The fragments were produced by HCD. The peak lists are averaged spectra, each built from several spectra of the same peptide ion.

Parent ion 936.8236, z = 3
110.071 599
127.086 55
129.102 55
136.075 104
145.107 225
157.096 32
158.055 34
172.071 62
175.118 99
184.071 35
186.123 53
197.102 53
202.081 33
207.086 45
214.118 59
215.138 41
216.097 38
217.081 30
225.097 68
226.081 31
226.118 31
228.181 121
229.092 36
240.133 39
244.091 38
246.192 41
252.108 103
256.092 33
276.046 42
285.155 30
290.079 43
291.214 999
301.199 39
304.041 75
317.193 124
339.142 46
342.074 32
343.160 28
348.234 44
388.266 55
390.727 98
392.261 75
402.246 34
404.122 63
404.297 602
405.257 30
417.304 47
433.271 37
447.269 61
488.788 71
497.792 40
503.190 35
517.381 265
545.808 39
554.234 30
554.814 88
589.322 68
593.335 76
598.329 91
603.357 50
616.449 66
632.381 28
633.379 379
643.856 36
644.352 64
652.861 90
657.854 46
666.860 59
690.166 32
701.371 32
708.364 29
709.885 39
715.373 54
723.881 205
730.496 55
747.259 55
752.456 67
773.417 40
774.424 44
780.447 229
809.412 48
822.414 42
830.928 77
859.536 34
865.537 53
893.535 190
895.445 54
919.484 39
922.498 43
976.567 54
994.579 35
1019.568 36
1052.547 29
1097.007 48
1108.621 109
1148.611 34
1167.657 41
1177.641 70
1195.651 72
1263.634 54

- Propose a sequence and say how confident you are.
  [+144.1021]-K[+144.1021]TDFITNSHNVDEC[+57.0215]ENVILK[+144.1021] (confident)

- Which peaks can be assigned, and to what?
  H immonium = 110.071, cleaved tag = 145.107, int. NS-H2O = 184.071, int. NV-CO = 186.123, int. SH-CO = 197.102, int. NS = 202.081, int. SH-H2O = 207.086, int. NV = 214.118, int. IT = 215.138, int. TN = 216.097, int. TD = 217.081, int. SH = 225.097, int. EN-H2O = 226.081, int. EN = 244.091, int. HN = 252.108, int. EC[+57.0215] = 290.079, y1 = 291.214, b3 2+ = 317.193, int. NSH = 339.142, int. ENV = 343.160, b4 2+ = 390.727, int. C[+57.0215]EN = 404.122, y2 = 404.297, b1 = 417.304, b5 2+ = 447.269, b6-H2O 2+ = 488.788, b6 2+ = 497.792, int. C[+57.0215]ENV = 503.190, y3 = 517.381, b7-H2O 2+ = 545.808, b7 2+ = 554.814, b8-H2O 2+ = 589.322, b8 2+ = 598.329, y4 = 616.449, b3 = 633.379, b9-H2O 2+ = 657.854, b9 2+ = 666.860, b10-NH3 2+ = 715.373, b10 2+ = 723.881, y5 = 730.496, a4 = 752.456, b11 2+ = 773.417, b4 = 780.447, b12-NH3 2+ = 822.414, b12 2+ = 830.928, y6 = 859.536, a5 = 865.537, b5 = 893.535, b13 2+ = 895.445, b6-H2O = 976.567, b6 = 994.579, y7 = 1019.568, b16 2+ = 1097.007, b7 = 1108.621, y8 = 1148.611, a8 = 1167.657, b8-H2O = 1177.641, b8 = 1195.651, y9 = 1263.634

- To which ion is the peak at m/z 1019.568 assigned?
  What appears at m/z 1019.568 is y7, namely the last 7 residues (CENVILK), charge 1+.